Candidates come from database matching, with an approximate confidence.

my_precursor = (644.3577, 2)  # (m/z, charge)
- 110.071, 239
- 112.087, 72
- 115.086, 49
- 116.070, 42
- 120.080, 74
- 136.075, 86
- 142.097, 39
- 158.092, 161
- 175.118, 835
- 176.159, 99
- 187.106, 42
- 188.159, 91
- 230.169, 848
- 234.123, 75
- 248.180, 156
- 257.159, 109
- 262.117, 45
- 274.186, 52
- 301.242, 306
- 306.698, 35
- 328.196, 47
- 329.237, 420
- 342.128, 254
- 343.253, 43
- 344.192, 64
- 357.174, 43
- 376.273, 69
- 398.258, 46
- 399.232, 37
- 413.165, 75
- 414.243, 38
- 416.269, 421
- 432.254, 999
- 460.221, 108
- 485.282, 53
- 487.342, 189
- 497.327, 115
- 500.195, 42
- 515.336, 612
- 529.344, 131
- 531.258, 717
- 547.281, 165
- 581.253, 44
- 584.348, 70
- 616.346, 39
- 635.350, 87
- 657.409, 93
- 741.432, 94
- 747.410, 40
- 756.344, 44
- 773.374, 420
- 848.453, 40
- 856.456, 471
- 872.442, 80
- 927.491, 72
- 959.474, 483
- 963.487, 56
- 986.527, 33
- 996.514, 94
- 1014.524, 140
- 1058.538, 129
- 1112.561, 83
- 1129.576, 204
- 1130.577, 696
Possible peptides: {"[+229.1629]-VSVPEDASVR": "99%"}
Modifications: a TMT 6/10/11-plex tag on the N-terminus; Chemical formula: C52[13C]4H95N14[15N]O19; Theoretical neutral mass: 1286.7033 Da; Error: -1.9 ppm; Explained intensity: 68%; Source protein: Cadherin 3 (A0A4Y6AD02); Residues: 786-795; Organism: Nematostella vectensis; Precursor neutral mass: 1286.701 Da; Order taken from the database: P4-E5
Peak annotations:
- 110.071, 239 "?"
- 112.087, 72 "immonium R-NH3"
- 115.086, 49 "?"
- 116.070, 42 "?"
- 120.080, 74 "?"
- 136.075, 86 "?"
- 142.097, 39 "?"
- 158.092, 161 "y1-NH3"
- 175.118, 835 "y1"
- 176.159, 99 "?"
- 187.106, 42 "int SV"
- 188.159, 91 "?"
- 230.169, 848 "intact tag"
- 234.123, 75 "?"
- 248.180, 156 "?"
- 257.159, 109 "y2-NH3"
- 262.117, 45 "?"
- 274.186, 52 "y2"
- 301.242, 306 "a1"
- 306.698, 35 "?"
- 328.196, 47 "?"
- 329.237, 420 "b1"
- 342.128, 254 "int PED"
- 343.253, 43 "?"
- 344.192, 64 "y3-NH3"
- 357.174, 43 "?"
- 376.273, 69 "?"
- 398.258, 46 "b2-H2O"
- 399.232, 37 "?"
- 413.165, 75 "int PEDA"
- 414.243, 38 "y4-H2O"
- 416.269, 421 "b2"
- 432.254, 999 "y4"
- 460.221, 108 "?"
- 485.282, 53 "?"
- 487.342, 189 "a3"
- 497.327, 115 "b3-H2O"
- 500.195, 42 "int PEDAS"
- 515.336, 612 "b3"
- 529.344, 131 "?"
- 531.258, 717 "?"
- 547.281, 165 "y5"
- 581.253, 44 "?"
- 584.348, 70 "?"
- 616.346, 39 "?"
- 635.350, 87 "parent-H2O++"
- 657.409, 93 "?"
- 741.432, 94 "b5"
- 747.410, 40 "?"
- 756.344, 44 "y7-NH3"
- 773.374, 420 "y7"
- 848.453, 40 "?"
- 856.456, 471 "b6"
- 872.442, 80 "y8"
- 927.491, 72 "b7"
- 959.474, 483 "y9"
- 963.487, 56 "?"
- 986.527, 33 "a8"
- 996.514, 94 "b8-H2O"
- 1014.524, 140 "b8"
- 1058.538, 129 "?"
- 1112.561, 83 "?"
- 1129.576, 204 "?"
- 1130.577, 696 "?"

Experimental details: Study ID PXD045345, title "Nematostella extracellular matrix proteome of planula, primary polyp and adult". Material from Nematostella vectensis was analysed. The sample: material: decellularized mesoglea (extracellular matrix). Digestion: trypsin. Instrument | Q Exactive.